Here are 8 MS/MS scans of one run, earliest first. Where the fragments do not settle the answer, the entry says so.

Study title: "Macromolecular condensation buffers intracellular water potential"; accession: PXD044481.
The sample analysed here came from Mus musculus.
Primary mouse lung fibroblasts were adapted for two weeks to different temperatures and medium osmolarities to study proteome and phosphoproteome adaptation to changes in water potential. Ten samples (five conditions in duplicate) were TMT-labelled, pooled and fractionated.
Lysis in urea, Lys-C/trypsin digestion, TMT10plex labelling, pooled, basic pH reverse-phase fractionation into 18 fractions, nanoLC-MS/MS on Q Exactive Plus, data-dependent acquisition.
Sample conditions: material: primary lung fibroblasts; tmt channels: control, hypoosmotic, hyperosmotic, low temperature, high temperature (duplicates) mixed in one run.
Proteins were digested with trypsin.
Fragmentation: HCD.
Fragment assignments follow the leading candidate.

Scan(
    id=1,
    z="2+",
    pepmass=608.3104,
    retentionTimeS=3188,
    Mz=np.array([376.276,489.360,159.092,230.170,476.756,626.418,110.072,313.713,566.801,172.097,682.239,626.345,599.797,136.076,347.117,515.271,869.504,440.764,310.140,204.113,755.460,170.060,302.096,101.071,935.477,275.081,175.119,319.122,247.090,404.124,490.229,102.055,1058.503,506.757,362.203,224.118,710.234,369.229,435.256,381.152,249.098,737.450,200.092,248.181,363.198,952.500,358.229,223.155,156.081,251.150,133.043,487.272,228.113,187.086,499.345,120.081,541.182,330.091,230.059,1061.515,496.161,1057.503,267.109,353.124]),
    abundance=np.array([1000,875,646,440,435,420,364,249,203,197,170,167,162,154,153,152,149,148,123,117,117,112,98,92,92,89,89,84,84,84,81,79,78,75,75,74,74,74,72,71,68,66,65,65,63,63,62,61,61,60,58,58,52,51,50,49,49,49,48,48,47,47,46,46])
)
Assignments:
mz,ion
376.276,y1
489.360,y2
159.092,imm(W)
230.170,tag ion
626.418,y3
110.072,imm(H)
599.797,precursor-17^2
347.117,b2
515.271,y6^2
869.504,y5
755.460,y4
275.081,internal-C(cam)N
319.122,a2
404.124,internal-C(cam)NE
102.055,imm(E)
506.757,y6-17^2
710.234,b5-17
369.229,y4-18^2
435.256,y5^2
381.152,internal-NEH
249.098,internal-EH-18
737.450,y4-18
223.155,internal-HL-28
251.150,internal-HL
133.043,imm(C(cam))
541.182,internal-C(cam)NEH
267.109,internal-EH
Interpretation: WC(cam)NEHLK(tmt)
Confidence in the match: confident, 99%
Competing matches: none
Intensity explained: 60%
Backbone bonds with an ion: 6 of 6
Stretches of unproven order: none

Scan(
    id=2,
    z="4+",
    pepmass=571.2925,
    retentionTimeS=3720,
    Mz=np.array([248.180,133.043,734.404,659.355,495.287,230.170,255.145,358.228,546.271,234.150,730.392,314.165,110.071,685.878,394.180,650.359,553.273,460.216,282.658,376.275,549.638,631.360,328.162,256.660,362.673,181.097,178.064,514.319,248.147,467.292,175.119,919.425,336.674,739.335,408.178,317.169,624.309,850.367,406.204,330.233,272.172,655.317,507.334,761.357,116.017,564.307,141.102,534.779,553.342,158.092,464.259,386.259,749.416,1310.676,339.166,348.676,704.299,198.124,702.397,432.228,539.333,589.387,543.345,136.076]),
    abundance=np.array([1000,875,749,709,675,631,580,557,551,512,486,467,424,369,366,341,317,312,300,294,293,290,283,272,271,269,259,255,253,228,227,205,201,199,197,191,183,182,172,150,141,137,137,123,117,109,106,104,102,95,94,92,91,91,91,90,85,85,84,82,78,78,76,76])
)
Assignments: none made
Interpretation: unknown

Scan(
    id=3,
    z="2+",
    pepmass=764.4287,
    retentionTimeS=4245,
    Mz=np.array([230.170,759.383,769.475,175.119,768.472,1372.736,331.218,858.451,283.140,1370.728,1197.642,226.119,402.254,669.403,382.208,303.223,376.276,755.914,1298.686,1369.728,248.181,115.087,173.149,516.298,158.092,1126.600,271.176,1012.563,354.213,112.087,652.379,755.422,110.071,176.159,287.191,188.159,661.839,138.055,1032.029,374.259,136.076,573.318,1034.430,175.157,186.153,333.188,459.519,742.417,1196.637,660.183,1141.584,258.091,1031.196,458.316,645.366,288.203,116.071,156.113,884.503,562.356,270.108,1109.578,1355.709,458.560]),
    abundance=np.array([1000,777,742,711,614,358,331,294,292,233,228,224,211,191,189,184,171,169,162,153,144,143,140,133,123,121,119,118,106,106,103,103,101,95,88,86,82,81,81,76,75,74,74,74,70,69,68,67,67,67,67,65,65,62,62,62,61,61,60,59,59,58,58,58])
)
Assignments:
mz,ion
230.170,tag ion
759.383,b6
769.475,y7+i
175.119,y1
768.472,y7
331.218,b1
858.451,b7
283.140,internal-PQG
1197.642,y12+i
402.254,b2
669.403,y6
382.208,internal-VPQG
303.223,a1
516.298,b3
158.092,y1-17
271.176,y2-17
112.087,imm(R-17)
652.379,y6-17
374.259,a2
573.318,b4
1196.637,y12
288.203,y2
Interpretation: (tmt)-TANGADVPQGVIR isolated at M+1
Confidence in the match: confident, 99%
Competing matches: none
Intensity explained: 61%
Backbone bonds with an ion: 8 of 12
Stretches of unproven order: A5-D6, P8-V11

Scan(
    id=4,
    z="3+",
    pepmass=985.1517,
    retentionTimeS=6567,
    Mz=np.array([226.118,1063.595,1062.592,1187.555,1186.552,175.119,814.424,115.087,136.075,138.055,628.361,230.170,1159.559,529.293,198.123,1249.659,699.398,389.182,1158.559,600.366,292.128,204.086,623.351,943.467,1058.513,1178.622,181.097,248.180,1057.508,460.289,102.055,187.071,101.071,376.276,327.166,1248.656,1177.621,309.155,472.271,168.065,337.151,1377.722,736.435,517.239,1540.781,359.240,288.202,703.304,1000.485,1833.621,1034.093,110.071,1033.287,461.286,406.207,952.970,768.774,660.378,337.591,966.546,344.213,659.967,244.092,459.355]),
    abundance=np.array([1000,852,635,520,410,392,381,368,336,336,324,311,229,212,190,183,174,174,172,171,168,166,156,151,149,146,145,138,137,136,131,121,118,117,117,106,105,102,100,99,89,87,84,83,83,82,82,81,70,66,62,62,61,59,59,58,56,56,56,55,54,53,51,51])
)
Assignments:
mz,ion
1063.595,y9+i
1062.592,y9
1187.555,b11+i
1186.552,b11
175.119,y1
814.424,b7
136.075,imm(Y)
628.361,b5
230.170,tag ion
1159.559,a11+i
529.293,b4
1249.659,y11+i
699.398,b6
389.182,internal-PQY
1158.559,a11
600.366,a5
623.351,y5
943.467,b8
1058.513,b10+i
1178.622,y10+i
1057.508,b10
460.289,y4
102.055,imm(E)
101.071,imm(Q)
327.166,internal-PTQ
1248.656,y11
1177.621,y10
309.155,internal-PTQ-18
472.271,b3
736.435,y6
517.239,internal-PQYQ
359.240,y3
288.202,y2
703.304,internal-PQYQAD
1000.485,b9
344.213,b2
244.092,internal-EGG
Interpretation: (tmt)-GGQGVADEGGEPQYQADPTQLYTAIR isolated at M+3
Confidence in the match: probable, 90%
Competing matches: (tmt)-GGQGVADEGGEPQYQ(deam)ADPTQLYTAIR isolated at M+2 - unlikely, 10%
Intensity explained: 67%
Backbone bonds with an ion: 19 of 25
Stretches of unproven order: G1-G2, P12-Q15, P18-Q20

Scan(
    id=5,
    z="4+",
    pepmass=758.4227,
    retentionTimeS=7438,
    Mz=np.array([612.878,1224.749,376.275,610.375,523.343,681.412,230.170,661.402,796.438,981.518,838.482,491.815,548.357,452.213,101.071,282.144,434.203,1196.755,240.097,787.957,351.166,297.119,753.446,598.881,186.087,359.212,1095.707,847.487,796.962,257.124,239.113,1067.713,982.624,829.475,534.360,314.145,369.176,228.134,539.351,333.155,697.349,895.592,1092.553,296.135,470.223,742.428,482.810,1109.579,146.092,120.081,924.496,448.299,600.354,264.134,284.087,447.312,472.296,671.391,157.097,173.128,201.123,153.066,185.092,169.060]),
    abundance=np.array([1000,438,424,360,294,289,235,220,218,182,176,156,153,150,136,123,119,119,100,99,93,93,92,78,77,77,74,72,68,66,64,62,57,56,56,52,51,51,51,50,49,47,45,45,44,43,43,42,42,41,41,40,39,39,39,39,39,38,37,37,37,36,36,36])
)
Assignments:
mz,ion
612.878,b9^2
1224.749,b9
376.275,y1
610.375,y3
523.343,y2
681.412,y4
230.170,tag ion
661.402,b10^2
796.438,y5
981.518,y7
838.482,b14-18^2
491.815,b7^2
548.357,b8^2
101.071,imm(Q)
282.144,internal-PPS
1196.755,a9
787.957,b13-18^2
753.446,b12^2
186.087,internal-QG
1095.707,b8
847.487,b14^2
796.962,b13^2
257.124,internal-QQ
1067.713,a8
982.624,b7
314.145,internal-QQG
369.176,internal-PPSS
228.134,internal-VQ
539.351,b8-18^2
895.592,b6
1092.553,y8-17
470.223,internal-PPSST
482.810,b7-18^2
1109.579,y8
120.081,imm(F)
924.496,y6
448.299,b6^2
264.134,internal-PPS-18
157.097,internal-SP-28
173.128,internal-IS-28
201.123,internal-IS
185.092,internal-SP
Interpretation: (tmt)-LRSPVISIEPPSSTVQQGQDASFK(tmt) isolated at M+1
Confidence in the match: confident, 99%
Competing matches: none
Intensity explained: 81%
Backbone bonds with an ion: 16 of 23
Stretches of unproven order: L1-I6, P11-S12, V15-Q16

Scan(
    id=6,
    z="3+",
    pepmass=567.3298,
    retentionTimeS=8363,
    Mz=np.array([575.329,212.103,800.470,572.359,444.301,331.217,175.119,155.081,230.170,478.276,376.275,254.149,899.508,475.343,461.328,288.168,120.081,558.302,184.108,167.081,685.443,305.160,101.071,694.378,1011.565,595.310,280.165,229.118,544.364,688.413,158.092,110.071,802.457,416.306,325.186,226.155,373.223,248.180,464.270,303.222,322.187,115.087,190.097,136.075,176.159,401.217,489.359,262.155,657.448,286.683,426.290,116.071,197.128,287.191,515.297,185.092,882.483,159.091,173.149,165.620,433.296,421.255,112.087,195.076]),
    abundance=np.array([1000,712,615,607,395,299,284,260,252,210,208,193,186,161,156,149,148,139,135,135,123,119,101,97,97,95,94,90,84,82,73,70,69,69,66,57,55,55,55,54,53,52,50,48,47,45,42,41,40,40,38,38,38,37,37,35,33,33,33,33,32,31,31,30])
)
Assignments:
mz,ion
575.329,y5
212.103,internal-PN
800.470,b5
572.359,b3
444.301,b2
331.217,b1
175.119,y1
155.081,internal-PG
230.170,tag ion
478.276,y4
254.149,internal-PGV
899.508,y8
288.168,y5^2
120.081,imm(F)
558.302,y5-17
184.108,internal-PN-28
685.443,b4
305.160,y2-17
101.071,imm(Q)
1011.565,b7
229.118,internal-LD
544.364,a3
688.413,y6
158.092,y1-17
802.457,y7
416.306,a2
325.186,internal-PNI
303.222,a1
322.187,y2
401.217,internal-PGVF
657.448,a4
426.290,b2-18
882.483,y8-17
421.255,y3
112.087,imm(R-17)
Interpretation: (tmt)-TLQLDPNIPGVFR isolated at M+1
Confidence in the match: confident, 99%
Competing matches: none
Intensity explained: 78%
Backbone bonds with an ion: 12 of 12
Stretches of unproven order: none

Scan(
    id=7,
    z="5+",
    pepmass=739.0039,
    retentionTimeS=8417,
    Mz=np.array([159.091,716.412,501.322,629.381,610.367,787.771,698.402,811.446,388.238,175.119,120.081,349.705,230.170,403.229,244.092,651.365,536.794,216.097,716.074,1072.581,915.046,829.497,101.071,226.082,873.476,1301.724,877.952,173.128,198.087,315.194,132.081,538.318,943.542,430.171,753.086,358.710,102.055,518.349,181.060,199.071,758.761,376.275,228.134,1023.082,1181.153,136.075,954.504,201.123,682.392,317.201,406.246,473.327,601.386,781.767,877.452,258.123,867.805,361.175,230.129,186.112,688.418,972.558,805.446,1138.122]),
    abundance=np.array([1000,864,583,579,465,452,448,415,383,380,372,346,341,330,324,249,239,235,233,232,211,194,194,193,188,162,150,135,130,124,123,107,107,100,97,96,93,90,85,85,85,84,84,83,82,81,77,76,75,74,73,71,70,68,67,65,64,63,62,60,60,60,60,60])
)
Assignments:
mz,ion
159.091,imm(W)
716.412,b5
501.322,b3
629.381,b4
610.367,y12^3
787.771,y17^3
698.402,b5-18
811.446,y18^3
388.238,b2
175.119,y1
230.170,tag ion
403.229,y3
244.092,internal-NE
651.365,y9^2
216.097,internal-QS
716.074,y15^3
1072.581,b8
915.046,y12^2
829.497,b6
101.071,imm(Q)
226.082,internal-NE-18
873.476,y19^3
1301.724,y9
173.128,internal-SI-28
198.087,internal-QS-18
538.318,y7^2
943.542,b7
430.171,internal-NEW
102.055,imm(E)
758.761,y16^3
228.134,internal-IN
1023.082,y14^2
1181.153,y17^2
954.504,y21^3
201.123,internal-SI
682.392,y14^3
317.201,b1
473.327,a3
601.386,a4
258.123,internal-WA
230.129,internal-WA-28
688.418,a5
972.558,y13^2
Interpretation: (tmt)-SALQSINEWASQTTDGK(tmt)LPEVTK(tmt)DVER isolated at M+1
Confidence in the match: confident, 98%
Competing matches: none
Intensity explained: 81%
Backbone bonds with an ion: 19 of 26
Stretches of unproven order: G16-L18, P19-E20, V21-D24, V25-E26

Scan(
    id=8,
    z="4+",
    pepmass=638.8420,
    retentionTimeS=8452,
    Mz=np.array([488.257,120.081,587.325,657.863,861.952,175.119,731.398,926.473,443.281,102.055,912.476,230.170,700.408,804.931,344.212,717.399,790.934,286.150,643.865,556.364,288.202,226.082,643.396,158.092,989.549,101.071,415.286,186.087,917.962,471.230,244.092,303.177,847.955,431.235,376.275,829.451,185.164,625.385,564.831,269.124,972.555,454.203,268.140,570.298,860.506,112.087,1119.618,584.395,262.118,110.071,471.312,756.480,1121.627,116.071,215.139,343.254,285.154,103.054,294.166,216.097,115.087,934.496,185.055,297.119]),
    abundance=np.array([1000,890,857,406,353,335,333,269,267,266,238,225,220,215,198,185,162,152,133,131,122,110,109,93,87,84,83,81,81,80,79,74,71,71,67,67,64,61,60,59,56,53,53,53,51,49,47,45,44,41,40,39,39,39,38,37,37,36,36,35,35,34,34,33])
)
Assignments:
mz,ion
488.257,y4
120.081,imm(F)
587.325,y5
657.863,b10^2
861.952,b13^2
175.119,y1
731.398,b11^2
926.473,b14^2
443.281,b2
102.055,imm(E)
230.170,tag ion
700.408,y6
804.931,b12^2
344.212,b1
286.150,y2-17
556.364,b3
226.082,internal-NE-18
643.396,b4
158.092,y1-17
101.071,imm(Q)
415.286,a2
186.087,internal-GQ
917.962,b14-17^2
471.230,y4-17
244.092,internal-NE
303.177,y2
431.235,y3
829.451,y7
625.385,b4-18
564.831,b8^2
972.555,b7
570.298,y5-17
112.087,imm(R-17)
262.118,internal-FN
756.480,b5
215.139,internal-LT
285.154,internal-VGQ
294.166,y5^2
216.097,internal-NE-28
Interpretation: (tmt)-NVLSLTDRGEFFNELVGQQR isolated at M+1
Confidence in the match: confident, 99%
Competing matches: none
Intensity explained: 81%
Backbone bonds with an ion: 17 of 19
Stretches of unproven order: T6-D7, G9-E10